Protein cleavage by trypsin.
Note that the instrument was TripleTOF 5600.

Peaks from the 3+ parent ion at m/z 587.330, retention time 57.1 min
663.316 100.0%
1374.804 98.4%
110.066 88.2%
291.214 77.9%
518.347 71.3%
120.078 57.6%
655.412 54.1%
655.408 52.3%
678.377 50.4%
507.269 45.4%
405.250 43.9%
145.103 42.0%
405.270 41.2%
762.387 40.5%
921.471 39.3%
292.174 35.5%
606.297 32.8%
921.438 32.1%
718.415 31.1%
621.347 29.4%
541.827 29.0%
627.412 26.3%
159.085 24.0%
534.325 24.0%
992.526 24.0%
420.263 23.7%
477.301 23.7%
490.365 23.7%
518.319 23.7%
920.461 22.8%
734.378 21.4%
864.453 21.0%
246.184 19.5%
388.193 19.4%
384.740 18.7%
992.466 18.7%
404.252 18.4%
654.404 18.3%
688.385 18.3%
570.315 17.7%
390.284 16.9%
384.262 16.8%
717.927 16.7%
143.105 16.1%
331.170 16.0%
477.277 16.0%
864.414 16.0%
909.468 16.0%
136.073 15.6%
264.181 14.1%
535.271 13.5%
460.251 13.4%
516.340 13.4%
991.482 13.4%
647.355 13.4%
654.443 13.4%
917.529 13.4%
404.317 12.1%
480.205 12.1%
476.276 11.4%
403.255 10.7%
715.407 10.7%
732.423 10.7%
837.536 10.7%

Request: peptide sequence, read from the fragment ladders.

For the precursor at m/z 587.330 in charge state 3+, the neutral mass is 1758.968 Da.

y ladder, starting at 19.018 for water plus a proton, read from the C-terminus:
y1 291.214: +272.196 = K(+144.10)
y2 477.301: +186.087 = W
y3 534.325: +57.024 = G
y4 621.347: +87.022 = S
y5 678.377: +57.030 = G
y? 921.471: +243.094 = maybe D + Q, or E + N, or G + W; order not shown
The last y ion falls 838.50 short of MH+, which corresponds to an unassigned stretch

From a start of one proton (1.007), the b ions read from the N-terminal end:
b1 292.174: +291.167 = F with the terminal +144.10
b3 518.347: +226.173 = maybe L/I + L/I
b4 655.408: +137.061 = H

The complement of y 921.471 lies 184.10 from b 655.408: maybe A + L/I, or P + S; order not shown

Sequence with mass gaps: (+144.10)-F<226.173>H<184.10><243.094>GSGWK(+144.10).

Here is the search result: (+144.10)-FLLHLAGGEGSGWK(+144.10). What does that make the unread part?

226.173 = LL (calculated 226.168)
184.10 = LA (calculated 184.121)
243.094 = GGE (calculated 243.086)
Peptide mass: 1758.966 Da (calculated).

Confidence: very strong, 99%
Labelled peaks:
m/z 291.214: y1
m/z 477.301: y2
m/z 534.325: y3
m/z 621.347: y4
m/z 678.377: y5
m/z 921.471: y8
m/z 292.174: b1
m/z 518.347: b3
m/z 655.408: b4
m/z 420.263: b6++
m/z 570.315: b10++
m/z 331.170: y5-NH3++
m/z 264.181: a1
m/z 627.412: a4